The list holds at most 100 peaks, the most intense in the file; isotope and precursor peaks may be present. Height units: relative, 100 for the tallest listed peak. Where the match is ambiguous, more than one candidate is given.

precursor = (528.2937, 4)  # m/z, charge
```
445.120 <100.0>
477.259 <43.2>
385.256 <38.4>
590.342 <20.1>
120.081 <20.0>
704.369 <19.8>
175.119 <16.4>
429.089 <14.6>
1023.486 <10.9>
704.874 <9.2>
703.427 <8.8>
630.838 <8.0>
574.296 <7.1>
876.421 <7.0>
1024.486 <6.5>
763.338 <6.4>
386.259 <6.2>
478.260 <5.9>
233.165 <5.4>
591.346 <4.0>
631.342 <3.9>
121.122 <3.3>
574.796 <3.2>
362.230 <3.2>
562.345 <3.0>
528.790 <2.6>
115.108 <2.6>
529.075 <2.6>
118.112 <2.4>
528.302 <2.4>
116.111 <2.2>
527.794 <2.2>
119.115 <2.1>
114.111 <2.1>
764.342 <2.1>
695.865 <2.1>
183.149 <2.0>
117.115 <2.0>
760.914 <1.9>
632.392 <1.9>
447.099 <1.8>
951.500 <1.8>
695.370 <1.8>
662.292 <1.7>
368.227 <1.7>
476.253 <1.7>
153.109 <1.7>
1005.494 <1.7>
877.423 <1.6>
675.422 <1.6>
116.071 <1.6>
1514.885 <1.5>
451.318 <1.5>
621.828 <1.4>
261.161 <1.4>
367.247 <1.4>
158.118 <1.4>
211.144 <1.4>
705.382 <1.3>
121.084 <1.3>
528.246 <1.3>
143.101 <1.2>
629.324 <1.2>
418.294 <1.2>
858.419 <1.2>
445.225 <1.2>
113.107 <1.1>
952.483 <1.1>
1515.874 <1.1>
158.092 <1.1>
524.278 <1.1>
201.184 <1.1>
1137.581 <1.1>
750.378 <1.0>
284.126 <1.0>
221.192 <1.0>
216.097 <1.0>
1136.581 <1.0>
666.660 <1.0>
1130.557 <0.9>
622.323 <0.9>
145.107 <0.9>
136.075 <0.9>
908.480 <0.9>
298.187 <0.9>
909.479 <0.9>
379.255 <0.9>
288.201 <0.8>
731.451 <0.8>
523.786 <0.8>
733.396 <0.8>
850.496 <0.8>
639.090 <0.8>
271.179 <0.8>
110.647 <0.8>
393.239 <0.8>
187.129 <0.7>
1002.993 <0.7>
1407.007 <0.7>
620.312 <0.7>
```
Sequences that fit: {"(itraq8)-GDLLFLTNFREDPIR": "99%"}
Modifications: an iTRAQ 8-plex tag on the N-terminus; Formula: C89[13C]7H152N25[15N]O27; Monoisotopic mass: 2109.1525 Da; Mass error: -3.2 ppm; Matched intensity: 53%; Bonds covered: 10 of 14; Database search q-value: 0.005; Neutral mass: 2109.146 Da
What each peak is: b2 at 477.259; y3 at 385.256; b3 at 590.342; y11^2 at 704.369; y1 at 175.119; y11^2+i at 704.874; b4 at 703.427; y10^2 at 630.838; y9^2 at 574.296; y3+i at 386.259; b2+i at 478.260; int LF-CO at 233.165; b3+i at 591.346; y10^2+i at 631.342; tag reporter at 121.122; y9^2+i at 574.796; b1 at 362.230; a3 at 562.345; tag reporter at 115.108; tag reporter at 118.112; prec^4 at 528.302; tag reporter at 116.111; tag reporter at 119.115; tag reporter at 114.111; y11-NH3^2 at 695.865; int PI-CO at 183.149; tag reporter at 117.115; y12^2 at 760.914; y11-H2O^2 at 695.370; y3-NH3 at 368.227; int FLTN at 476.253; y10-H2O^2 at 621.828; int LF at 261.161; y3-H2O at 367.247; int PI at 211.144; y11^2+2i at 705.382; y5 at 629.324; tag reporter at 113.107; y1-NH3 at 158.092; int TN at 216.097; y9-NH3 at 1130.557; y10-H2O^2+i at 622.323; y2 at 288.201; b5 at 850.496; y2-NH3 at 271.179

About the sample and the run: The sample material stems from Rattus rattus. The sample: material: INS-1E insulinoma cells; strain: INS-1E. Digest: trypsin. Mass spectrometer LTQ Orbitrap Velos, fragmentation HCD.